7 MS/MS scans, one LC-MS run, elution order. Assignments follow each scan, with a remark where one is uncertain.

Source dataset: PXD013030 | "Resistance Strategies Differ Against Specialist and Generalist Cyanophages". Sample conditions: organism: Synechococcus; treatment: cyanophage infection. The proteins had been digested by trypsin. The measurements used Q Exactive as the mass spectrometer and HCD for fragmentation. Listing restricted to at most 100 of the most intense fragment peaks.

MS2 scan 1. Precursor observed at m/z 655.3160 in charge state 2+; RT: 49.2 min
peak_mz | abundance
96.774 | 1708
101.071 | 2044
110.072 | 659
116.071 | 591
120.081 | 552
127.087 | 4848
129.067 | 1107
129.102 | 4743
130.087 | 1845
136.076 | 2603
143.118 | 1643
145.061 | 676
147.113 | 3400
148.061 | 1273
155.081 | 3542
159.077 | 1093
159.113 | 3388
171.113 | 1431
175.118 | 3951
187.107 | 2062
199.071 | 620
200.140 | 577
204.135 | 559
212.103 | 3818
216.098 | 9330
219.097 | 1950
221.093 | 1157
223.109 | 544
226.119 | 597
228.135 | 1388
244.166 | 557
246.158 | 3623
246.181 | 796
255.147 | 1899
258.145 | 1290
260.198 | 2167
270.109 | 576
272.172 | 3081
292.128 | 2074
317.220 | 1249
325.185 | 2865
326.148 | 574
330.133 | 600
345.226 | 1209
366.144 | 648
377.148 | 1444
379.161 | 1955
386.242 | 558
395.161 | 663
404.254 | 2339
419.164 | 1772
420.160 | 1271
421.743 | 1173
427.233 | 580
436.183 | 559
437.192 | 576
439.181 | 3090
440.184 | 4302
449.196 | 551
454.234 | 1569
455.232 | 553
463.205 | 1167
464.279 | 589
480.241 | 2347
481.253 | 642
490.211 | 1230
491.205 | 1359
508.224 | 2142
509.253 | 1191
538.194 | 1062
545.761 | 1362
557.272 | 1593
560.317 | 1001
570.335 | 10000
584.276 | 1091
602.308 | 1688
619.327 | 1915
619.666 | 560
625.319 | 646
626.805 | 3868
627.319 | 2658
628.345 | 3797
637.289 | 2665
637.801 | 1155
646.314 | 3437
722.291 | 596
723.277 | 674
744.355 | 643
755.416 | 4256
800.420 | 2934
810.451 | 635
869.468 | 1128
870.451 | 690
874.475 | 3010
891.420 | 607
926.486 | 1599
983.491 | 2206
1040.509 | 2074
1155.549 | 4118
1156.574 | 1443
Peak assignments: 101.07 -> Imm-Q, 127.09 -> a2, 155.08 -> b2, 175.12 -> y1, 246.16 -> y2, 270.11 -> b3, 325.19 -> internal PQV, 345.23 -> y3, 366.14 -> b5-H2O, 455.23 -> y9-NH3++, 538.19 -> b7-NH3, 570.34 -> y5, 626.81 -> y13++, 646.31 -> precursor-H2O++, 722.29 -> b9-H2O, 723.28 -> b9-NH3, 755.42 -> y7, 869.47 -> y8, 926.49 -> y9, 983.49 -> y10, 1040.51 -> y11, 1155.55 -> y12
Call: GPN(+0.98)GGGNGQPQVAR 0.99
Backbone bonds with an ion: 11 of 13
Order not fixed by the main ion series: G8-Q9, P10-Q11

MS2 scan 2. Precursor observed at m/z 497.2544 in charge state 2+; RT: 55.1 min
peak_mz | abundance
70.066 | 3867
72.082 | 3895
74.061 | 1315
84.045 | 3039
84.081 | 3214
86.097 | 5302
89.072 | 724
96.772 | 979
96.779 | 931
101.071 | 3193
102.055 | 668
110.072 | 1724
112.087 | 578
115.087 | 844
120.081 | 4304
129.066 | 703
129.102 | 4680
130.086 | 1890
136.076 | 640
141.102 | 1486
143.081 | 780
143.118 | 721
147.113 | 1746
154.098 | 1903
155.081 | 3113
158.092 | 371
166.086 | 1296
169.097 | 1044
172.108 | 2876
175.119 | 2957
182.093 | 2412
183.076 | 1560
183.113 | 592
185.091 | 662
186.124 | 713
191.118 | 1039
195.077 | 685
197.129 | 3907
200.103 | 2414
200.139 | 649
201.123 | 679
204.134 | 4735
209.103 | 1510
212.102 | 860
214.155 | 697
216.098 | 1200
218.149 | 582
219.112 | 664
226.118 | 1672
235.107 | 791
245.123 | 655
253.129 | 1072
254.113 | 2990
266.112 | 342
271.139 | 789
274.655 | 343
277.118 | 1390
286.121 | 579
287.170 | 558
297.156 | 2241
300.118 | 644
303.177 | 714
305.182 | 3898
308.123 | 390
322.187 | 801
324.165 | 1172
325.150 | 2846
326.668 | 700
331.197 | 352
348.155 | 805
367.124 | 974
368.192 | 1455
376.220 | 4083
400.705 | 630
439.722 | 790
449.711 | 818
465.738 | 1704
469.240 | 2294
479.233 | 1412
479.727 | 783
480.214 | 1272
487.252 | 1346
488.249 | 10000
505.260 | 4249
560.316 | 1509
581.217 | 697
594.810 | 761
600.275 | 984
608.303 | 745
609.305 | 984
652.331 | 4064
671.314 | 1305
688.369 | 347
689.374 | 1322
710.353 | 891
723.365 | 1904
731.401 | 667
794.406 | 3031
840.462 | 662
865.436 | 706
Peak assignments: nothing assigned
Call: unassigned

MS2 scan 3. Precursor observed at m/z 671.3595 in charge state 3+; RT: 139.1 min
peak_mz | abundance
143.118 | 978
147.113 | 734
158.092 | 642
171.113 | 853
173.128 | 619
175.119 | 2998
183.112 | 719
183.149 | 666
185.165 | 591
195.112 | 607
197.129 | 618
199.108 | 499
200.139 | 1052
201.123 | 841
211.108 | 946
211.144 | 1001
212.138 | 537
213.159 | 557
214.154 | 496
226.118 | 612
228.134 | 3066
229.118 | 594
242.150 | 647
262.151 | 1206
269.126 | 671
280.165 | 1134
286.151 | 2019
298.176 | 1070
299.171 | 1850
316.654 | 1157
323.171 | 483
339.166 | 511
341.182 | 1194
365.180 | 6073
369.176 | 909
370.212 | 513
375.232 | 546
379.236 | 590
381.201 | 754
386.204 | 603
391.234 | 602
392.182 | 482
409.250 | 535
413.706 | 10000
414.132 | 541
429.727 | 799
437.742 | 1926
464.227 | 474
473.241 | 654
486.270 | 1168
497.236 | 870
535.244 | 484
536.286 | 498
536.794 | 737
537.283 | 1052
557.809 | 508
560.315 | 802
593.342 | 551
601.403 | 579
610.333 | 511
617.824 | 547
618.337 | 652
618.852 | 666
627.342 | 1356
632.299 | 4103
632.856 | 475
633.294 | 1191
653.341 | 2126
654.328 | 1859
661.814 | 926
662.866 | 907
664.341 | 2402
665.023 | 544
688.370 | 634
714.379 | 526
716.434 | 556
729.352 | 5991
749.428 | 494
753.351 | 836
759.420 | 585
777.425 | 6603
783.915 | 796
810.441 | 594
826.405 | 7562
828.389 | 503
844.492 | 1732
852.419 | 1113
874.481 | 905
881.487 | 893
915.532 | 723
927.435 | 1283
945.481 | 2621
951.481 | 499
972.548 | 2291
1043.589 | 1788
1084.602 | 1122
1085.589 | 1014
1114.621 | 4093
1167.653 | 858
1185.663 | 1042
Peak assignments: 143.12 -> internal GL-CO, 158.09 -> y1-NH3, 171.11 -> internal GL, 175.12 -> y1, 183.15 -> internal LP-CO, 195.11 -> internal PP, 199.11 -> internal TP, 201.12 -> a2, 211.11 -> b2-H2O, 211.14 -> internal LP, 214.15 -> internal QL-CO, 229.12 -> b2, 242.15 -> internal QL, 262.15 -> y2, 316.65 -> y6++, 339.17 -> internal PPSG, 365.18 -> y7++, 413.71 -> y8++, 437.74 -> b8++, 464.23 -> y9++, 486.27 -> b9++, 535.24 -> y5, 536.29 -> b5, 617.82 -> y12++, 632.30 -> y6, 632.86 -> b12-H2O++, 664.34 -> b6, 665.02 -> precursor-H2O+++, 729.35 -> y7, 749.43 -> a7, 759.42 -> b7-H2O, 777.43 -> b7, 826.41 -> y8, 874.48 -> b8, 1167.65 -> b11-H2O, 1185.66 -> b11
Call: IDGLHQLPPLTPPPSGESR selected as M+1 0.99
Backbone bonds with an ion: 13 of 18
Order not fixed by the main ion series: I1-D2, G3-H5, S15-E17

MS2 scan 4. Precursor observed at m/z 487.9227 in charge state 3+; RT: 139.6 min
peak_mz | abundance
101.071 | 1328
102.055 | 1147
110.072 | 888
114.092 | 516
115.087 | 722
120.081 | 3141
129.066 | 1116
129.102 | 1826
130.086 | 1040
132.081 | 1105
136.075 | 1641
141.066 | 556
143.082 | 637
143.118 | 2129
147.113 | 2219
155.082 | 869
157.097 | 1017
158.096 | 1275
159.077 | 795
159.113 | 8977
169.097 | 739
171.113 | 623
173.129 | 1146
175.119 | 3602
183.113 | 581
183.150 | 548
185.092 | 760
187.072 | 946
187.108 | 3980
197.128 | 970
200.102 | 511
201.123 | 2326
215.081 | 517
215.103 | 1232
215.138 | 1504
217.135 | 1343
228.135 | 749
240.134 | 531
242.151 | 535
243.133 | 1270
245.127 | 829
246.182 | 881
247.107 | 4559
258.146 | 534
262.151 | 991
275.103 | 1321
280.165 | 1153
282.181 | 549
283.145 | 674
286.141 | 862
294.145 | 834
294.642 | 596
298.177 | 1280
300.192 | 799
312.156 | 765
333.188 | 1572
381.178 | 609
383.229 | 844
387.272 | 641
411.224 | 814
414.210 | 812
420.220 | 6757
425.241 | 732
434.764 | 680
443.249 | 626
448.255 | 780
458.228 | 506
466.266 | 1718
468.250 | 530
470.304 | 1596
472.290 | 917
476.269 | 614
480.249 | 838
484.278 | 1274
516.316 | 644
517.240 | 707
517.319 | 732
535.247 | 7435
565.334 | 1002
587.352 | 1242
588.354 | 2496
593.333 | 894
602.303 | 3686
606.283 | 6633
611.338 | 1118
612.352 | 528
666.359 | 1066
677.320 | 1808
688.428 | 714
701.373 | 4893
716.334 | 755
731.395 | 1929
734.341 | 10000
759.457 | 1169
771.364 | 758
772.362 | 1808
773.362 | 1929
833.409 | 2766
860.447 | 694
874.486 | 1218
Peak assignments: 101.07 -> internal GA-CO, 115.09 -> internal AA-CO, 129.07 -> internal GA, 129.10 -> internal VG-CO, 141.07 -> internal SA-H2O, 143.08 -> internal AA, 157.10 -> internal VG, 159.08 -> internal SA, 159.11 -> a2, 169.10 -> b2-H2O, 175.12 -> y1, 187.07 -> internal AD, 187.11 -> b2, 197.13 -> internal IT-H2O, 200.10 -> internal GAA, 215.14 -> internal IT, 228.14 -> internal VGA, 245.13 -> y2-NH3, 262.15 -> y2, 282.18 -> b3-H2O, 294.64 -> y6-H2O++, 300.19 -> b3, 333.19 -> y3, 383.23 -> b4-H2O, 420.22 -> y4, 443.25 -> internal VITT(+27.99), 458.23 -> y10-NH3++, 517.24 -> y5-H2O, 535.25 -> y5, 606.28 -> y6, 611.34 -> b6-H2O, 677.32 -> y7, 716.33 -> y8-H2O, 734.34 -> y8, 833.41 -> y9
Call: SVITT(+27.99)VVGAADSASR 0.45 / SVIT(+27.99)TVVGAADSASR 0.35 / anything else 0.20
The doubt is over which residue is modified.

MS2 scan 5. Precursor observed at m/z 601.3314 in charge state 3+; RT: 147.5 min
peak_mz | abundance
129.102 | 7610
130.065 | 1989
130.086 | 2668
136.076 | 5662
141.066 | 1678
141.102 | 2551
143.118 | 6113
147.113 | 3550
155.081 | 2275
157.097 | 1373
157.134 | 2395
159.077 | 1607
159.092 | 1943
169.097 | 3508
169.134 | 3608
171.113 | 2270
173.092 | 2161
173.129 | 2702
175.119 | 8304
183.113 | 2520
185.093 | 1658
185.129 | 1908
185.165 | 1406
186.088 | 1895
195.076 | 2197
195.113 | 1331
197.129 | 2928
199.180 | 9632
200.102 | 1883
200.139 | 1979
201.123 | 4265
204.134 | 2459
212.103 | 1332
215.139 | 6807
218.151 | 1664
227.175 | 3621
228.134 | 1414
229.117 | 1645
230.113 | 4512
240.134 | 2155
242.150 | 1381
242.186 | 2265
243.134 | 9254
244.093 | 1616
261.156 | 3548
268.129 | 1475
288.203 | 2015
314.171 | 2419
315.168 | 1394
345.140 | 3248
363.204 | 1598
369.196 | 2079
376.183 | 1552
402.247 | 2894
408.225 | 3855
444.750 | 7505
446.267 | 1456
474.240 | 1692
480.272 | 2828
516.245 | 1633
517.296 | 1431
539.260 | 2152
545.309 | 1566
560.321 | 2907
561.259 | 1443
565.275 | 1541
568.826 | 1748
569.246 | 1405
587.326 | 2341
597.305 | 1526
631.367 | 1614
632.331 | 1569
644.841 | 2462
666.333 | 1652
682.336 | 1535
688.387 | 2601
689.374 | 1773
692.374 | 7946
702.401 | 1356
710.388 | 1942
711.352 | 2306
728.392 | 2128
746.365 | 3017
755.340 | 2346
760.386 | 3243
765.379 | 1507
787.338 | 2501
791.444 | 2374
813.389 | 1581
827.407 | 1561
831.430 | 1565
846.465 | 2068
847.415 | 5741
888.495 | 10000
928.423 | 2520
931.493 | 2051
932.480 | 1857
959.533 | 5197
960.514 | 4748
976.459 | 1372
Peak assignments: 129.10 -> y1-H2O, 130.09 -> y1-NH3, 147.11 -> y1, 199.18 -> a2, 200.14 -> y2-H2O, 201.12 -> y2-NH3, 218.15 -> y2, 227.18 -> b2, 446.27 -> y4, 517.30 -> y5, 632.33 -> y6, 710.39 -> b9-H2O, 728.39 -> b9, 746.37 -> y7, 847.42 -> y8, 960.51 -> y9
Call: LITTGGGGALLTNDADLAK selected as M+1 0.99
Backbone bonds with an ion: 10 of 18
Order not fixed by the main ion series: T3-A9, D16-L17

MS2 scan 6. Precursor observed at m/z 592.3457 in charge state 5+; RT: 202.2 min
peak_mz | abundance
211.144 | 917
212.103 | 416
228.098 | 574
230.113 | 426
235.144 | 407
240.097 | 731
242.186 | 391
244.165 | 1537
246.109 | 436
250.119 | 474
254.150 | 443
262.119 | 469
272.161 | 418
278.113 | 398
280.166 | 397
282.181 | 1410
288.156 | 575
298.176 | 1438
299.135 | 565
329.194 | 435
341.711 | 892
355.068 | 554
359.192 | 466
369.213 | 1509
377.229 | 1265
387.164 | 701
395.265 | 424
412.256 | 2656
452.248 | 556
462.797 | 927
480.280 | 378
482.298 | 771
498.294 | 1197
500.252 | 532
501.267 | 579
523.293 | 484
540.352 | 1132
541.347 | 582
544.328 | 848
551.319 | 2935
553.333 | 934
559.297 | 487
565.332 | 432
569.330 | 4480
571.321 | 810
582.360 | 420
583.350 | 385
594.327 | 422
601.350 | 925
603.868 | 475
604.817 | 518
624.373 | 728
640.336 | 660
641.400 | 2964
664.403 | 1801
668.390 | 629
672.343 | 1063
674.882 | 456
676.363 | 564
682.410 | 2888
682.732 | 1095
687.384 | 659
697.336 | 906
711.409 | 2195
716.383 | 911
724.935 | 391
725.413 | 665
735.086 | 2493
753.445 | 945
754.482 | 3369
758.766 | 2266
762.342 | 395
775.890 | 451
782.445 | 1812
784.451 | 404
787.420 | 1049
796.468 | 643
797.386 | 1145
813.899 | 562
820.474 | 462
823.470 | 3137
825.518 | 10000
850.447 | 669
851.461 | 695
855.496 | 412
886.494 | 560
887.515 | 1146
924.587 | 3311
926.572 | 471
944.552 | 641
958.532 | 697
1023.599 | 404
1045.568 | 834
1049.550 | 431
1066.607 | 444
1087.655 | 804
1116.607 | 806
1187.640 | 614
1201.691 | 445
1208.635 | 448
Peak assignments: 211.14 -> internal PL, 212.10 -> internal AAS-H2O, 228.10 -> internal ASS-H2O, 230.11 -> internal AAS, 242.19 -> internal IK, 244.17 -> y2, 246.11 -> internal ASS, 250.12 -> internal NY-CO, 254.15 -> internal SAI-H2O, 262.12 -> internal FN, 272.16 -> internal SAI, 278.11 -> internal NY, 282.18 -> internal PLA, 288.16 -> b3, 298.18 -> y3-NH3, 359.19 -> internal SSAI, 369.21 -> internal SPLA, 395.27 -> internal PLAL, 412.26 -> y4, 462.80 -> y9++, 480.28 -> b5-H2O, 498.29 -> b5, 540.35 -> y5, 544.33 -> y10++, 551.32 -> b6-H2O, 569.33 -> b6, 601.35 -> y11++, 624.37 -> y6-NH3, 641.40 -> y6, 664.40 -> b7-H2O, 674.88 -> y12++, 682.41 -> b7, 711.41 -> y20+++, 725.41 -> y13++, 735.09 -> y21+++, 753.45 -> b8, 754.48 -> y7, 758.77 -> y22+++, 796.47 -> y23+++, 823.47 -> y15++, 825.52 -> y8, 887.52 -> y16++, 924.59 -> y9, 1066.61 -> y20++, 1087.66 -> y10, 1201.69 -> y11
Call: TVSPLALAASSAIKPVTFNYVALTKPAPK selected as M+2 0.99
Backbone bonds with an ion: 19 of 28
Order not fixed by the main ion series: T1-S3, P4-L5, S10-I13, P15-V16, P26-A27, P28-K29

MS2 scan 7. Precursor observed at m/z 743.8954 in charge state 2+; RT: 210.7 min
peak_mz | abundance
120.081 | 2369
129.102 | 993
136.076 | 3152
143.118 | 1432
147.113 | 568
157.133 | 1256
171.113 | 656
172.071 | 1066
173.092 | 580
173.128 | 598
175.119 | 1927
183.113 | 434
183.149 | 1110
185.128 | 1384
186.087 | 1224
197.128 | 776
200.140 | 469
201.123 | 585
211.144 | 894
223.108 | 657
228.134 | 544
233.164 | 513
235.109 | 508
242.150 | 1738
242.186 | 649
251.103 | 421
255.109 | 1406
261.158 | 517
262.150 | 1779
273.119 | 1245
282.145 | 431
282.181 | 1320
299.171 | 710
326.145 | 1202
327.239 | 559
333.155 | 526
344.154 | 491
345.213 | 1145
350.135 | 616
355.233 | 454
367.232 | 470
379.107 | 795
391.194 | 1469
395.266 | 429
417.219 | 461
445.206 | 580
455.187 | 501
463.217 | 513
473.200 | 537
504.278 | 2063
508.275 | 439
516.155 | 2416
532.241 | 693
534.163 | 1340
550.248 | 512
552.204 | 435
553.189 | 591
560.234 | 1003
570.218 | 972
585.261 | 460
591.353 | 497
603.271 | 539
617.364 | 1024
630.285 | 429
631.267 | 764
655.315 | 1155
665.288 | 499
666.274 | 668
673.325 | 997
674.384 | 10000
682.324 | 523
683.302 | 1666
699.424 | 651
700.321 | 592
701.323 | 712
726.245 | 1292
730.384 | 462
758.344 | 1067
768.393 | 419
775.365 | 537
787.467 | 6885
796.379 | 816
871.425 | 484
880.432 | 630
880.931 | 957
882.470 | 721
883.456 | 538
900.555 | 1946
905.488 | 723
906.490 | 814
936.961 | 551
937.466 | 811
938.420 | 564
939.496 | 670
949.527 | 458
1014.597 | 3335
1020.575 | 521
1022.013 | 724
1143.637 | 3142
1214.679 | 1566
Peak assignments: 175.12 -> y1, 186.09 -> b1, 242.15 -> internal AVA, 255.11 -> b2-H2O, 262.15 -> y2, 273.12 -> b2, 299.17 -> internal QAV, 355.23 -> internal AVAL, 391.19 -> y3, 504.28 -> y4, 617.36 -> y5, 683.30 -> b6-NH3, 700.32 -> b6, 787.47 -> y7, 1214.68 -> y11
Call: (+57.02)-QSLDQAVALLESR 0.90
Backbone bonds with an ion: 8 of 12
Order not fixed by the main ion series: L3-A6, V7-A8